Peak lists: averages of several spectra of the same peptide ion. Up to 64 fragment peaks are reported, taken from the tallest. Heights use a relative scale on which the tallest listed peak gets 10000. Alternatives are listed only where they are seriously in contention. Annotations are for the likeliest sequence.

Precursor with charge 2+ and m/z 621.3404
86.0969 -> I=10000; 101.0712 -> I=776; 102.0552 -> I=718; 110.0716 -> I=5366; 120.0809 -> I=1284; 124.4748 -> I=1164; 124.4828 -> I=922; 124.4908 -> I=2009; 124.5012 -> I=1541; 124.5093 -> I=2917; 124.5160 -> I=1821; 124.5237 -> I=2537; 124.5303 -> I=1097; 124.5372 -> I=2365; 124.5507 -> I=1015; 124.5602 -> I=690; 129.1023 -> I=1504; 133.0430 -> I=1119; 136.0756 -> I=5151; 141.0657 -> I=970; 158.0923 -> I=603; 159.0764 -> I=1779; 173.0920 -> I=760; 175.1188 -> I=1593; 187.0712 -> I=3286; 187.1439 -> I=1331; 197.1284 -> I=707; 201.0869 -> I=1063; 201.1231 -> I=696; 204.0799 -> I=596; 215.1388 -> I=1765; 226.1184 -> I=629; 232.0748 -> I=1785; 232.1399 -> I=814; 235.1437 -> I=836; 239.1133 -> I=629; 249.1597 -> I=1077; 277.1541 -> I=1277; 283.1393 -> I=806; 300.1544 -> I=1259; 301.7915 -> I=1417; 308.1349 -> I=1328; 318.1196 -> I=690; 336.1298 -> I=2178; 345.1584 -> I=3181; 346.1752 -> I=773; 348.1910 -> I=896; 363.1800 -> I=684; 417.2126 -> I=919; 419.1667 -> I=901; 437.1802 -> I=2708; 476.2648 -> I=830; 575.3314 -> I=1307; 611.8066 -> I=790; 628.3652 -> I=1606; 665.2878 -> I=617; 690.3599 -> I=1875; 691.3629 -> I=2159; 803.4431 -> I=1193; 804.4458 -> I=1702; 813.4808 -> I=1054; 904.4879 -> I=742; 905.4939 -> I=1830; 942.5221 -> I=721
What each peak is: {"628.37": "y6", "813.48": "y8 +GK", "942.52": "y9 +E", "187.07": "b2 +GE", "300.15": "b3 +L", "159.08": "a2", "86.10": "immonium L/I", "101.07": "immonium Q", "102.06": "immonium E"}
Potential peptides:
1) GELEGKPGQTLL, probability 0.90
Chemical formula: C54H92N14O19
Theoretical neutral mass: 1240.6663 Da
Intensity explained: 21%
Cleavages seen: 4 of 11

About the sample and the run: The sample derives from Escherichia coli. The spectra were recorded with HCD fragmentation.